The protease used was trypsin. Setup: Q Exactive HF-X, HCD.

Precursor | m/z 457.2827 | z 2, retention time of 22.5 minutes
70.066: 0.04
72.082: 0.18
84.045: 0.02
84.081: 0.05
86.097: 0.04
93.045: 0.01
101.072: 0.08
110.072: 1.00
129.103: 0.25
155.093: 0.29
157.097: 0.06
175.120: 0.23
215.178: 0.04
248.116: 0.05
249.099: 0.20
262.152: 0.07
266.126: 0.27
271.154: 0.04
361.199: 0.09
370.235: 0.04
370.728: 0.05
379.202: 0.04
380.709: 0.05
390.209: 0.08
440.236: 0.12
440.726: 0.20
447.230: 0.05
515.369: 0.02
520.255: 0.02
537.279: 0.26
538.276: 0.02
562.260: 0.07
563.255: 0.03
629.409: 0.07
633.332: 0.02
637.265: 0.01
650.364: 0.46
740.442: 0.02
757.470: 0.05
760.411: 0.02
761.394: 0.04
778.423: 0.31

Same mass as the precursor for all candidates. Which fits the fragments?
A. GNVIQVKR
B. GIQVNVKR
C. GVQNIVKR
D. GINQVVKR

C fits best. b and y ions matched: 1 for A, 1 for B, 5 for C and 2 for D.

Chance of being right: 0.95
Matched peaks: imm. V at 72.082 | imm. Q-17 at 84.045 | imm. K-17 at 84.081 | imm. L/I at 86.097 | imm. Q at 101.072 | a2 at 129.103 | b2 at 157.097 | y1 at 175.120 | y6-17^2 at 370.728 | y4 at 515.369 | y5 at 629.409 | y6-17 at 740.442 | y6 at 757.470